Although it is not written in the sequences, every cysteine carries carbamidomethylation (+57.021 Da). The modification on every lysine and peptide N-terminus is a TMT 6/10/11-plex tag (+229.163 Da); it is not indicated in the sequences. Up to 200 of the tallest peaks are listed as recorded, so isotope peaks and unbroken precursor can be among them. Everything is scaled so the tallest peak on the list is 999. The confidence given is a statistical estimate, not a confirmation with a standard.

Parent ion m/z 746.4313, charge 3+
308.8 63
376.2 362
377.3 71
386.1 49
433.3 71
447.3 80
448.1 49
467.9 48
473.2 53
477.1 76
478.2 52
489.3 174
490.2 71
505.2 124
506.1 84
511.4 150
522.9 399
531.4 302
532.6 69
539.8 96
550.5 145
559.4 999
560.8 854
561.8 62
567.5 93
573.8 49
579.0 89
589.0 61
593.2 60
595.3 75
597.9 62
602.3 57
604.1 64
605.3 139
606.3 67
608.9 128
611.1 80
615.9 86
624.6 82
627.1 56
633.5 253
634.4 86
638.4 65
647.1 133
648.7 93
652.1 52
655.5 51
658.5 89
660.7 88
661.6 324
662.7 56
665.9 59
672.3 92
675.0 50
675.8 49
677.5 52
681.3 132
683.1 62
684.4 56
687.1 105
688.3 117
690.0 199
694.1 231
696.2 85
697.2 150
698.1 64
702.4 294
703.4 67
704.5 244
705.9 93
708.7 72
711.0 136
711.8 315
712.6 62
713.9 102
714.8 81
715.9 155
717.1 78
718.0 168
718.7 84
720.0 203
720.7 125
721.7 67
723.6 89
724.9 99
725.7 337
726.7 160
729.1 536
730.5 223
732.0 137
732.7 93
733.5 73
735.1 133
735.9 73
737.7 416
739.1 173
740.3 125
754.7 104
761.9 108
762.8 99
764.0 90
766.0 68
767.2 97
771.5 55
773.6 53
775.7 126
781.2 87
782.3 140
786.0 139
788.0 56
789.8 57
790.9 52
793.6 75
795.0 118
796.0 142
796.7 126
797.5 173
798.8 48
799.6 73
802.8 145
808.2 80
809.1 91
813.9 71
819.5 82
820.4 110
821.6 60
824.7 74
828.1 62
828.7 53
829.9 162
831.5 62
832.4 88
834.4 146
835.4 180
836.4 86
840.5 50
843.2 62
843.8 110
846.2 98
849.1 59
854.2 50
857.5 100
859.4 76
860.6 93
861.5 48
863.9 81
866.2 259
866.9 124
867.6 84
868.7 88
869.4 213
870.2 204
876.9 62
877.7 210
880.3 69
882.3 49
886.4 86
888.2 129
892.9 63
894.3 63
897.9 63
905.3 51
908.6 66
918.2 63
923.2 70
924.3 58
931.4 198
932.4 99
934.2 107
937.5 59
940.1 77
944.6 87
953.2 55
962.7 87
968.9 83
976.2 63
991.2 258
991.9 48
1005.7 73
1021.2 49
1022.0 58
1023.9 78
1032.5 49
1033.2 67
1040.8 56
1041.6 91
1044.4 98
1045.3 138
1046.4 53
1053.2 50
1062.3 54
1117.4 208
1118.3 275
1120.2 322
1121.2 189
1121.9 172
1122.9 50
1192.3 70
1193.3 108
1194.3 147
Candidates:
1. FTGNIMQVPPLYSALK [good, 95%]
Modified residues: only the fixed ones; Theoretical neutral mass: 2236.2695 Da; Precursor error: +1.1 ppm; Intensity explained: 16%; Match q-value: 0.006; Protein match: Pseudouridylate synthase TRUB1 (Trub1, Q8C0D0); Position in protein: 177-192; Species: Mus musculus; Neutral mass: 2236.272 Da
Fragment assignments: 376.2 y1+; 489.3 y2+; 490.2 y2+ isotope; 559.4 y8++; 560.8 b8++; 608.9 y9++; 795.0 y12++; 796.0 b12++; 931.4 b15++ or y15++; 1117.4 y8+; 1120.2 b8+; 1121.2 b8+ isotope

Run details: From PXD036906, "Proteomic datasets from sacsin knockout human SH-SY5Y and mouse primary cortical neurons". Sample species: Mus musculus. The proteins were cleaved with trypsin. The technique used to fragment the peptides was CID. The fragment scans are low resolution (about ±0.5 m/z).